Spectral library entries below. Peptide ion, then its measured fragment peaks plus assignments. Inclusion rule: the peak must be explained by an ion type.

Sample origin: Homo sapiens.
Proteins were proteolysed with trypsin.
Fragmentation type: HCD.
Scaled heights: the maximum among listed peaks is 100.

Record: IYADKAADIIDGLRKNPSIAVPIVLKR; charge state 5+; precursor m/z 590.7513
136.076 23 imm(Y)
175.119 7 y1
183.149 7 PI-CO internal
211.144 6 PI internal
249.160 36 a2
277.154 12 b2
303.214 3 y2
310.212 5 VPI internal
363.255 42 y6(2+)
416.298 11 y3
424.711 3 b8(2+)
515.366 25 y4
628.450 11 y5
663.754 4 y18(3+)
725.503 100 y6
742.411 4 b21(3+)
824.572 6 y7
848.413 14 b8
895.609 12 y8
961.495 10 b9
1056.572 3 b10-H2O
Certainty: secure, 99%